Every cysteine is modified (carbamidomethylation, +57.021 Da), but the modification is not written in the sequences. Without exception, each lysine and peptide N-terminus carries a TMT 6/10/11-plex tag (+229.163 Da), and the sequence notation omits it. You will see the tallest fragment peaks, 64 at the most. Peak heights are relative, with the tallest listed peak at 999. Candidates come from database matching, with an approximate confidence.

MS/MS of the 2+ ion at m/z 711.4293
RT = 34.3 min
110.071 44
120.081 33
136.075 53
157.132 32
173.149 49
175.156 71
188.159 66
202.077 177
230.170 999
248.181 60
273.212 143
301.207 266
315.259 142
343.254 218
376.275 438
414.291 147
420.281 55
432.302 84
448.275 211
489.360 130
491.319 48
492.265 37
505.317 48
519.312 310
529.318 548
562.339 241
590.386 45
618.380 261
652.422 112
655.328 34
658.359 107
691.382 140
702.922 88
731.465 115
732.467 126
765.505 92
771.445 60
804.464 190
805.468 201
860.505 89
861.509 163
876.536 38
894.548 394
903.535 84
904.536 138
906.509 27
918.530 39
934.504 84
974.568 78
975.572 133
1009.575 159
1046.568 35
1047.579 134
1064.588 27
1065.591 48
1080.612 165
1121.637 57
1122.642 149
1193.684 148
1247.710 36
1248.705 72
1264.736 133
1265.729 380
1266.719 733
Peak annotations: Imm-F (120.08), tag ion (230.17), a1 (273.21), b1 (301.21), y1 (376.28), a2 (420.28), b2 (448.28), a3 (491.32), y2 (505.32), b3 (519.31), y3 (562.34), a4 (590.39), b4 (618.38), y4 (691.38), b5 (731.47), y5 (804.46), b6 (860.51), y6 (903.54), y7 (974.57), b8 (1046.57), y8 (1121.64)
First choice: AFAVLEGEK
Probability correct: 0.90
Modifications: only the fixed ones; Elemental formula: C60[13C]8H110N12[15N]2O18; Theoretical neutral mass: 1420.8332 Da; Intensity explained: 40%; Cleavages seen: 8 of 8; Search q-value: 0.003; Source protein: Hemin-degrading factor (EU348_08910, A0A411DLP5); Protein positions: 114-122; Measured neutral mass: 1420.844 Da; Order taken from the database: none

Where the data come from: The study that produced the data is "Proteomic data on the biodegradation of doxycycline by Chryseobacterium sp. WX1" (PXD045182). The sample comes from Chryseobacterium sp. P567. Experimental condition: strain: WX1; material: cells; time: 24 h; medium: doxycycline degradation medium. Digestion protease: trypsin. Data were collected with HCD fragmentation on Orbitrap Exploris 480.